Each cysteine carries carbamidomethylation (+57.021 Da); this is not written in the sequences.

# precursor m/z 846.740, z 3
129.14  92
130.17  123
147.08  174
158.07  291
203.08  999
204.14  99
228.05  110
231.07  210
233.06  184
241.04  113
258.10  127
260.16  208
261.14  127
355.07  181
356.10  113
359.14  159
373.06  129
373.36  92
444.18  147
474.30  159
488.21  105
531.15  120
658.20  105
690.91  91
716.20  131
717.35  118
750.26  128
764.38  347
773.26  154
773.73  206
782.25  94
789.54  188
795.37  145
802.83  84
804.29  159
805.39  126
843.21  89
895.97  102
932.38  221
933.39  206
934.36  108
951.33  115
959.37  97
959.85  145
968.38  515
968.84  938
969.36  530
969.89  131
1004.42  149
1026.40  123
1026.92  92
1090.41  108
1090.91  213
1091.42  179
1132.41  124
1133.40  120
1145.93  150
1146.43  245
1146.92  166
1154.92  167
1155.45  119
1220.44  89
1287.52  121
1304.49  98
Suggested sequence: MVQEDPSFRVETDAESNETIIK (0.99)
Calculated monoisotopic mass: 2537.1955 Da
Matched intensity: 33%
Cleavages seen: 12 of 21
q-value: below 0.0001
Organism: Trichodesmium erythraeum
Observed mass: 2537.198 Da
Order not shown by the fragments: M1-V2, D5-F8, R9-E11, T12-D13, A14-E15, N17-E18
Matched peaks:
- 147.08: y1
- 203.08: a2
- 231.07: b2
- 260.16: y2
- 359.14: b3
- 373.36: y3
- 474.30: y4
- 488.21: b4
- 717.35: y6
- 764.38: y20-H2O 3+ or y20-NH3 3+
- 802.83: y14 2+
- 804.29: y7
- 959.37: b17-H2O 2+ or y17-H2O 2+
- 968.38: b17 2+ or y17 2+
- 1004.42: y9
- 1090.41: b9 or y19 2+
- 1220.44: y11

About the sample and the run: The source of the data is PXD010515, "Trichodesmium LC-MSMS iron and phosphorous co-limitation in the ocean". Organism of origin: Trichodesmium erythraeum IMS101. Experimental condition: strain: IMS101. Cleaved with trypsin. Source instrument: Orbitrap Fusion. Fragment m/z values are accurate only to about 0.5.